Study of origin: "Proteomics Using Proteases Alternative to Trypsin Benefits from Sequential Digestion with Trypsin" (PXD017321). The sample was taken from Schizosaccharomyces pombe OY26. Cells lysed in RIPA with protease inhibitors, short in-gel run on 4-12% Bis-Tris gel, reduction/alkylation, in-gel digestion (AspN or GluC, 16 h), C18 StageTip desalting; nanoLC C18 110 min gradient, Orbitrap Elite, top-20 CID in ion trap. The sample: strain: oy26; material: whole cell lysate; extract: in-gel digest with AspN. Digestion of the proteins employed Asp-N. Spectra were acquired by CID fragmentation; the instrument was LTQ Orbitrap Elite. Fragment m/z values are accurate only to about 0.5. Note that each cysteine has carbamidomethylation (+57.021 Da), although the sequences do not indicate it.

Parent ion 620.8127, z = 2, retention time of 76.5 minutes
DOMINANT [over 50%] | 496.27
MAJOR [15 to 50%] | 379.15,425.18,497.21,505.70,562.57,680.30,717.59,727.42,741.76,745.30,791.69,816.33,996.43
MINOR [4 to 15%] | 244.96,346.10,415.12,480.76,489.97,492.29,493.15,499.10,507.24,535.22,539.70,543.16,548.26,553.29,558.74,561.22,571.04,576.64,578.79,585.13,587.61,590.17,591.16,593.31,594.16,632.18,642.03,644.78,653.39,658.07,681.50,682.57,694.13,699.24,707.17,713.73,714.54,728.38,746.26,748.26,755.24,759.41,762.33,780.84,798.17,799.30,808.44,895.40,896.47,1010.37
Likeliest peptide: DETSQAIAGHLV, probability 0.99
Theoretical neutral mass: 1239.6095 Da
Precursor error: +1.1 ppm
Intensity explained: 46%
Protein match: Acetyl-CoA hydrolase (ach1, Q9UUJ9)
Taxon: Schizosaccharomyces pombe
Measured neutral mass: 1239.611 Da
Identified fragments:
425.18 y4
496.27 y5
680.30 y7
808.44 y8
895.40 y9
996.43 y10
244.96 b2
346.10 b3
561.22 b5
632.18 b6
745.30 b7
816.33 b8
1010.37 b10
415.12 b4-H2O
543.16 b5-H2O
799.30 b8-NH3
497.21 y5 iso1
681.50 y7 iso1
746.26 b7 iso1
896.47 y9 iso1